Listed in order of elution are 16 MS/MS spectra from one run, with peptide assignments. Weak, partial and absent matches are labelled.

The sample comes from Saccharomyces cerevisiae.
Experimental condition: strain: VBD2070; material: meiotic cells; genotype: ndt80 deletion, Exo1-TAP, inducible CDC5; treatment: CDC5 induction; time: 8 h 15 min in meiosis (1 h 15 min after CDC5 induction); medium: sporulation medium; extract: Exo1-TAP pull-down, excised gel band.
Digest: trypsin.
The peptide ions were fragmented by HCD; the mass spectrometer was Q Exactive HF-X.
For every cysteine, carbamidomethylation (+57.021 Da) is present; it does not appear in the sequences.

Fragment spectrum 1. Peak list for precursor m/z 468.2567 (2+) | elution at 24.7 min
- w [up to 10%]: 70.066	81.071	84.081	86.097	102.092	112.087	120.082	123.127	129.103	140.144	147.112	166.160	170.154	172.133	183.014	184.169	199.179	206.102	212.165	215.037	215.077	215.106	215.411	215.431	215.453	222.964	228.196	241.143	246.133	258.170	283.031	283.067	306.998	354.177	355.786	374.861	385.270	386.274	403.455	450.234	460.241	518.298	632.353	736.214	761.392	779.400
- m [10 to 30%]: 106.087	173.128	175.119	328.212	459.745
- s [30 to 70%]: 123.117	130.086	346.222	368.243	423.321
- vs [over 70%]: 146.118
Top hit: RFNTIER
Match probability: 0.85
Modifications: none
Backbone bonds with an ion: 4 of 6
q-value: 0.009
Source protein: Exodeoxyribonuclease 1 (EXO1, P39875)
Protein's organism: Saccharomyces cerevisiae
Fragment annotation: p-NH3(2+) 459.745, y1 175.119, imm. L/I 86.097, b6 761.392, y6 779.400, imm. R-NH3 112.087, b5 632.353, y4 518.298, imm. F 120.082

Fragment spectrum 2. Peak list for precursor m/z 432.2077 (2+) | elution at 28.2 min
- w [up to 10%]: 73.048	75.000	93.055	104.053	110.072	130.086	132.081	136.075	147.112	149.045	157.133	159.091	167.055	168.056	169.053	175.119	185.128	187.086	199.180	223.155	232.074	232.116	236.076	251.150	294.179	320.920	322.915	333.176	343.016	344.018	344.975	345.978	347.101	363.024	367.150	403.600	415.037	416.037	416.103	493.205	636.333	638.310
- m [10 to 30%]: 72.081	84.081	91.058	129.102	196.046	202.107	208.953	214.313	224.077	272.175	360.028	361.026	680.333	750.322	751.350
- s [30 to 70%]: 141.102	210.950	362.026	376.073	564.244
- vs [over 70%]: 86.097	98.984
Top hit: LWACGEK
Match probability: 0.85
Modifications: only the fixed ones
Backbone bonds with an ion: 5 of 6
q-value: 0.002
Source protein: Exodeoxyribonuclease 1 (EXO1, P39875)
Protein's organism: Saccharomyces cerevisiae
Fragment annotation: imm. L/I 86.097, y5 564.244, y6 750.322, a2 272.175, imm. K-NH3 84.081, y1-H2O 129.102, y4 493.205, imm. W 159.091, y3 333.176, y1 147.112, y1-NH3 130.086, y6-NH3(2+) 367.150, internal CGE 347.101

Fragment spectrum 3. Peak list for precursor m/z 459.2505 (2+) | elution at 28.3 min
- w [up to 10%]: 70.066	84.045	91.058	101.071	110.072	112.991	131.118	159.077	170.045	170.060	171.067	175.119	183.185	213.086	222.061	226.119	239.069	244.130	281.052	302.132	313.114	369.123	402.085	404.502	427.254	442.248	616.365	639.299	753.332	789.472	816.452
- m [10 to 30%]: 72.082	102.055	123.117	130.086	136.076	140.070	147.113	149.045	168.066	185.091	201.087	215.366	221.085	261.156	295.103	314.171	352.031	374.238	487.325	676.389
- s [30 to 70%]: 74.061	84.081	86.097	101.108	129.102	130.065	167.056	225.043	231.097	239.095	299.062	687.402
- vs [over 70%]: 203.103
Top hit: TEAEILNK
Match probability: 0.99
Modifications: none
Backbone bonds with an ion: 7 of 7
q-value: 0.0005
Source protein: ATP-dependent helicase NAM7 (NAM7, P30771)
Protein's organism: Saccharomyces cerevisiae
Fragment annotation: a2 203.103, b2 231.097, y1-H2O 129.102, imm. K-NH3 84.081, y6 687.402, imm. L/I 86.097, imm. K 101.108, a1 74.061, y2 261.156, internal AEI 314.171, y1 147.113, y3 374.238, y4 487.325, imm. E 102.055, y1-NH3 130.086, imm. E-H2O 84.045, y5 616.365, y7 816.452, b3 302.132, y2-NH3 244.130, b2-H2O 213.086, internal AEIL 427.254

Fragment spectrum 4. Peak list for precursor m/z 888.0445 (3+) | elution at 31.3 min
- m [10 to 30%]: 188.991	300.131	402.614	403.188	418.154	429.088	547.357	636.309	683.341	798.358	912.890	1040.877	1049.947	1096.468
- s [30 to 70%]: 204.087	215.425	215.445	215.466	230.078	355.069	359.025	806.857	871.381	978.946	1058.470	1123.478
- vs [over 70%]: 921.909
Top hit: STNDECLTETSNQSSSHTFTNSSK
Match probability: 0.90
Modifications: only the fixed ones
Backbone bonds with an ion: 6 of 23
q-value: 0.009
Source protein: 2-deoxy-glucose resistant protein 2 (DGR2, P32330)
Protein's organism: Saccharomyces cerevisiae
Fragment annotation: y17(2+) 921.909, y15(2+) 806.857, y16(2+) 871.381, y19(2+) 1058.470, b4 418.154, y19-NH3(2+) 1049.947, y15-NH3(2+) 798.358, y17-H2O(2+) 912.890, y6 683.341

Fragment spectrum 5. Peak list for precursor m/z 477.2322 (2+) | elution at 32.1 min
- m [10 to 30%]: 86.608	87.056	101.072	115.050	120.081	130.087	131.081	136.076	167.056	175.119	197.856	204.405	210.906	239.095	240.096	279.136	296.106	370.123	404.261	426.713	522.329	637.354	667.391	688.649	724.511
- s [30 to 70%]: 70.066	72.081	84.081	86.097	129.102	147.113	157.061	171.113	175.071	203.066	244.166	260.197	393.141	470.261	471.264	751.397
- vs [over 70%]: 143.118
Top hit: SDNDYVLK
Match probability: 0.90
Modifications: none
Backbone bonds with an ion: 5 of 7
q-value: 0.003
Source protein: E3 ubiquitin-protein ligase HUL5 (HUL5, P53119)
Protein's organism: Saccharomyces cerevisiae
Fragment annotation: imm. L/I 86.097, y1 147.113, a2 175.071, imm. V 72.081, y1-H2O 129.102, b2 203.066, y2 260.197, y6 751.397, imm. K-NH3 84.081, internal NDY 393.141, y1-NH3 130.087, imm. Y 136.076, imm. N 87.056, y4 522.329, y5 637.354

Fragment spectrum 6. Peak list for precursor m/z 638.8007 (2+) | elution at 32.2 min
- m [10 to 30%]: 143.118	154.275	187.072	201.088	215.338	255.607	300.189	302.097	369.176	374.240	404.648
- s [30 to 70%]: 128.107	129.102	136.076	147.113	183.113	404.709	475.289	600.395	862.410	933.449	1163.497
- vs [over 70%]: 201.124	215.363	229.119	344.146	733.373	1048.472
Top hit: LDDAEEETNLK
Match probability: 0.99
Modifications: none
Backbone bonds with an ion: 8 of 10
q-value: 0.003
Source protein: Structure-specific endonuclease subunit SLX4 (SLX4, Q12098)
Protein's organism: Saccharomyces cerevisiae
Fragment annotation: b2 229.119, y6 733.373, a2 201.124, b3 344.146, y9 1048.472, y7 862.410, y10 1163.497, y8 933.449, y1-H2O 129.102, y4 475.289, y1 147.113, internal DA 187.072, internal DDA 302.097, y3 374.240, internal AE 201.088

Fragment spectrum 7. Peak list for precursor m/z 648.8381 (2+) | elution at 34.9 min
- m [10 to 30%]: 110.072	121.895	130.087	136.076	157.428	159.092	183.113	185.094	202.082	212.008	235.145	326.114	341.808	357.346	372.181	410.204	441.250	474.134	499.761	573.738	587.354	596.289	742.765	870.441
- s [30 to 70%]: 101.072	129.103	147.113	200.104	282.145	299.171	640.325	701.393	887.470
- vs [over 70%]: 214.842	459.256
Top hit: [-17.0265]-QVAQWNKPSQK
Match probability: 0.99
Modifications: cyclisation to pyroglutamate on the N-terminus
Backbone bonds with an ion: 6 of 10
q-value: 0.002
Source protein: Ribosome biogenesis protein ERB1 (ERB1, Q04660)
Protein's organism: Saccharomyces cerevisiae
Fragment annotation: y4 459.256, internal AQ 200.104, y7 887.470, y1 147.113, p-NH3(2+) 640.325, y1-H2O 129.103, y6 701.393, imm. Q 101.072, b3 282.145, internal VAQ 299.171, y5 587.354, y8-NH3(2+) 499.761, y1-NH3 130.087, b5 596.289, a2 183.113, y4-H2O 441.250, b4 410.204, imm. W 159.092, y7-NH3 870.441, internal PS 185.094

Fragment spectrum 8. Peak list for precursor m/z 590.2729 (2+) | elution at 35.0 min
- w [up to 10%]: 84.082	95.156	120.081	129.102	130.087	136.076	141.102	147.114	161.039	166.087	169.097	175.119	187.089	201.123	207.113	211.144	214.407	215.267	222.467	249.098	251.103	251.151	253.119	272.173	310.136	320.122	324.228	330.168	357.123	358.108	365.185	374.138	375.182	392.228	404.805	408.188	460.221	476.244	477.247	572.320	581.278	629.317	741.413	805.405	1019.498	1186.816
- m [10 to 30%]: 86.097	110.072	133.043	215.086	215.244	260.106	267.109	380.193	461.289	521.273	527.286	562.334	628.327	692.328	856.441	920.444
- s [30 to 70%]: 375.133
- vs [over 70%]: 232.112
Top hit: CVDITPEM[+15.9949]AK
Match probability: 0.99
Modifications: oxidation on M8
Backbone bonds with an ion: 6 of 9
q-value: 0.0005
Source protein: Exodeoxyribonuclease 1 (EXO1, P39875)
Protein's organism: Saccharomyces cerevisiae
Fragment annotation: a2 232.112, b3 375.133, y8 920.444, b2 260.106, y6 692.328, a1 133.043, y8-CH4SO 856.441, imm. L/I 86.097, y6-CH4SO 628.327, y1-H2O 129.102, y3 365.185, y7 805.405, y1 147.114, p-H2O(2+) 581.278, b3-H2O 357.123, internal PEM[+15.9949] 374.138, y9 1019.498, y7-CH4SO 741.413, imm. K-NH3 84.082, y2-NH3 201.123, internal DIT 330.168, y1-NH3 130.087

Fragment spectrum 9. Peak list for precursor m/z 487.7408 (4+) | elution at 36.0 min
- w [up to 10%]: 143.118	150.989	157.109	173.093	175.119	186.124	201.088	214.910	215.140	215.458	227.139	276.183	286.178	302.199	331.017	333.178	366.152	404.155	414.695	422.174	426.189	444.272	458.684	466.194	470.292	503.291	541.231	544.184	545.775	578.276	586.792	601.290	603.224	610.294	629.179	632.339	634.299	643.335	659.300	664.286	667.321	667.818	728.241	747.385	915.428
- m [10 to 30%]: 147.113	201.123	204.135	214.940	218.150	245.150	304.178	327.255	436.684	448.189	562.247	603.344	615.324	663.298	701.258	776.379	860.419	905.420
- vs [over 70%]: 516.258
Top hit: RFPDVNEGKEITNDDAK
Match probability: 0.99
Modifications: none
Backbone bonds with an ion: 13 of 16
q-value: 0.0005
Source protein: Meiosis-specific component of synaptonemal complex axial element protein core (RED1, A7A1E4)
Protein's organism: Saccharomyces cerevisiae
Fragment annotation: b4 516.258, y2 218.150, y1 147.113, b2 304.178, y6 663.298, y5 562.247, b5 615.324, y8 905.420, y2-NH3 201.123, y7 776.379, b16(3+) 601.290, internal GK 186.124, b10-NH3(2+) 578.276, internal IT 215.140, y10(2+) 545.775, y12(2+) M+1 667.818, y12(2+) 667.321, b10(2+) 586.792, y3 333.178, a2 276.183, y11(2+) 610.294, b11(2+) 643.335, b8 915.428

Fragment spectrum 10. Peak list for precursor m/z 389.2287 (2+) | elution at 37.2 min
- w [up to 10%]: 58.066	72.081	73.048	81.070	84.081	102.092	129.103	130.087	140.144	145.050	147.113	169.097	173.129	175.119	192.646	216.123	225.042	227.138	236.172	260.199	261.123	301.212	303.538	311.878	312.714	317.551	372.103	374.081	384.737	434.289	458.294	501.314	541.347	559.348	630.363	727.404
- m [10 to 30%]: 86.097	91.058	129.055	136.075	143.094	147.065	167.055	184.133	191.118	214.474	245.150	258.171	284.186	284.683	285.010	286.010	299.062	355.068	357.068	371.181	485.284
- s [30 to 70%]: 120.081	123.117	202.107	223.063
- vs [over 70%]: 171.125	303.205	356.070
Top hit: AFTPTLK
Match probability: 0.90
Modifications: none
Backbone bonds with an ion: 4 of 6
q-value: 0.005
Source protein: Uncharacterized protein YMR178W (YMR178W, Q03219)
Protein's organism: Saccharomyces cerevisiae
Fragment annotation: imm. F 120.081, a2 191.118, imm. L/I 86.097, y4 458.294, y5 559.348, y1 147.113, imm. K-NH3 84.081, y1-H2O 129.103, y2 260.199, y1-NH3 130.087

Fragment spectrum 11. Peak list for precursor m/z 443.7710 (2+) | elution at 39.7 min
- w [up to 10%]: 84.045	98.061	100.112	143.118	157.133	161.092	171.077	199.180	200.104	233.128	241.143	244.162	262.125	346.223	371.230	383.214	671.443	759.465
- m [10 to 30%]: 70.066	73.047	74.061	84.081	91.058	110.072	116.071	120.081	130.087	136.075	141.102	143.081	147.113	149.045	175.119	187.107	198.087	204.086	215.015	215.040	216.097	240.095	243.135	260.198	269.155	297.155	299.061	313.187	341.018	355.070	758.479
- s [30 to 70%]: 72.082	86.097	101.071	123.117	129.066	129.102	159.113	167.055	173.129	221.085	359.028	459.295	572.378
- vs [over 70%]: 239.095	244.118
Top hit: GASVLAQIK
Match probability: 0.95
Modifications: none
Backbone bonds with an ion: 6 of 8
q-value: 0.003
Source protein: Actin-like protein ARP8 (ARP8, Q12386)
Protein's organism: Saccharomyces cerevisiae
Fragment annotation: imm. L/I 86.097, y5 572.378, a2 101.071, imm. V 72.082, y1-H2O 129.102, b2 129.066, y4 459.295, y1 147.113, y1-NH3 130.087, y2 260.198, imm. K-NH3 84.081, internal LAQ 313.187, b4-H2O 297.155, y7 758.479, b3 216.097, b3-H2O 198.087, y6 671.443, imm. Q-NH3 84.045, y3-NH3 371.230

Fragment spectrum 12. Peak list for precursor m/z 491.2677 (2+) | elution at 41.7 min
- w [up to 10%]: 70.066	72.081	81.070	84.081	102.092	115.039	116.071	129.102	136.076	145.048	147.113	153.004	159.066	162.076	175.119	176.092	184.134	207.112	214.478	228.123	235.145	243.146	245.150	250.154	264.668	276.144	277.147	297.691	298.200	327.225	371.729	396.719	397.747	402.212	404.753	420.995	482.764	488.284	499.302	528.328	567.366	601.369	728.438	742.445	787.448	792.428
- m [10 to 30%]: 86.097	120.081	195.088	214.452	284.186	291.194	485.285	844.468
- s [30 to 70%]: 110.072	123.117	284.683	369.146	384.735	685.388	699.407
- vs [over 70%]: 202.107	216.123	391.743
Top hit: HGWLLAER
Match probability: 0.90
Modifications: none
Backbone bonds with an ion: 5 of 7
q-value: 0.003
Source protein: Actin-like protein ARP8 (ARP8, Q12386)
Protein's organism: Saccharomyces cerevisiae
Fragment annotation: imm. H 110.072, y7 844.468, imm. L/I 86.097, b2 195.088, y6 787.448, y5 601.369, y1 175.119, y4 488.284

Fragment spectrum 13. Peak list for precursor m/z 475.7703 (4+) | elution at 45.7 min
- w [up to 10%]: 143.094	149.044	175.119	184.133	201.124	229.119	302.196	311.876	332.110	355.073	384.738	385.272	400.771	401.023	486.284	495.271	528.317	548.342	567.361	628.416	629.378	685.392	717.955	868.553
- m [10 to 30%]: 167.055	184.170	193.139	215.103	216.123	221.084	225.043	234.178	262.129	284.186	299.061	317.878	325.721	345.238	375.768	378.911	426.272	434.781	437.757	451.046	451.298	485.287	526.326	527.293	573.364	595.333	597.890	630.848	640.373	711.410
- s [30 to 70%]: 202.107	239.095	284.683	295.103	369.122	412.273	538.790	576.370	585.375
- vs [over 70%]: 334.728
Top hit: IRQELALSDEVTTIRR
Match probability: 0.90
Modifications: none
Backbone bonds with an ion: 7 of 15
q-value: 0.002
Source protein: Phosphoenolpyruvate carboxykinase (ATP) (PCK1, P10963)
Protein's organism: Saccharomyces cerevisiae
Fragment annotation: y9(2+) 538.790, b6 711.410, y7(2+) 437.757, y10(2+) 595.333, b4 527.293, y11(2+) 630.848, b5 640.373, y1 175.119, y4-NH3 528.317, y5-NH3 629.378, y8(2+) 495.271

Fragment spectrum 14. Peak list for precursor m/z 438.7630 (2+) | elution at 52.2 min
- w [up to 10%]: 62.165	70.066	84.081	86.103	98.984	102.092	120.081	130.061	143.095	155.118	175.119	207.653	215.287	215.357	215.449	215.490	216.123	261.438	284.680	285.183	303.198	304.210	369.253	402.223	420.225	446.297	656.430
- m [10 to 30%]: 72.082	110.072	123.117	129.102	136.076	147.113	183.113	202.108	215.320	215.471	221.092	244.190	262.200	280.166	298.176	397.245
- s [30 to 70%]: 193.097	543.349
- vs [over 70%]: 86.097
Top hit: GYIPSLVK
Match probability: 0.65
Fragment annotation: imm. L/I 86.097, a2 193.097, y5 543.349, b2 221.092, imm. Y 136.076, internal IPS 298.176, y1 147.113, imm. V 72.082, internal IPS-H2O 280.166, internal PSLV 397.245, y1-H2O 129.102, imm. P 70.066, y6 656.430, y4 446.297, imm. K-NH3 84.081

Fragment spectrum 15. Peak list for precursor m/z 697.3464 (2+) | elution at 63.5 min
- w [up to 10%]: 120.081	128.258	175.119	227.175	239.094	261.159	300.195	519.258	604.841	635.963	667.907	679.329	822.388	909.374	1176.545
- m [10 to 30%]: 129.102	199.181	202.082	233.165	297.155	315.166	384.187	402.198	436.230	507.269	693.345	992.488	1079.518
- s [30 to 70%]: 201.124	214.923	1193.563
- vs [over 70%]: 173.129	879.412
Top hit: TVNSIGEWAFNR
Match probability: 0.99
Modifications: none
Backbone bonds with an ion: 9 of 11
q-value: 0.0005
Source protein: Protein GIS4 (GIS4, Q04233)
Protein's organism: Saccharomyces cerevisiae
Fragment annotation: y7 879.412, a2 173.129, b2 201.124, y10 1193.563, y9 1079.518, y5 693.345, y8 992.488, b4-H2O 384.187, y4 507.269, b3 315.166, b4 402.198, y3 436.230, internal NS 202.082, b3-H2O 297.155, y6 822.388, y1 175.119, imm. F 120.081, y10-NH3 1176.545

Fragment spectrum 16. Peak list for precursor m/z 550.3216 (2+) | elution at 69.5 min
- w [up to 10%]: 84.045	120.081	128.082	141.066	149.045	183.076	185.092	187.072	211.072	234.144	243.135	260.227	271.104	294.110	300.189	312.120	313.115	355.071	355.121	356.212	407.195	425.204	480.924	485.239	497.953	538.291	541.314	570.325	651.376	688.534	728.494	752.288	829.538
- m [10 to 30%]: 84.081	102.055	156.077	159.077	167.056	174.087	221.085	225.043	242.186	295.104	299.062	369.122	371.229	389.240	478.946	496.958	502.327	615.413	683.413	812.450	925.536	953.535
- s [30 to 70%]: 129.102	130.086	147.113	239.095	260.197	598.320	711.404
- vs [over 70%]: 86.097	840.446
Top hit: QNLELIELK
Match probability: 0.85
Modifications: none
Backbone bonds with an ion: 5 of 8
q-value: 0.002
Source protein: DNA repair protein RAD50 (RAD50, P12753)
Protein's organism: Saccharomyces cerevisiae
Fragment annotation: b7 840.446, imm. L/I 86.097, y1 147.113, y2 260.197, y1-H2O 129.102, b6 711.404, b5 598.320, y1-NH3 130.086, imm. E 102.055, imm. K-NH3 84.081, b8 953.535, a7 812.450, y3-H2O 371.229, y5 615.413, a6 683.413, y2-H2O 242.186, y4 502.327, a8 925.536, y3 389.240, internal LE 243.135, p-H2O(2+) 541.314, b4 485.239, a5 570.325, imm. E-H2O 84.045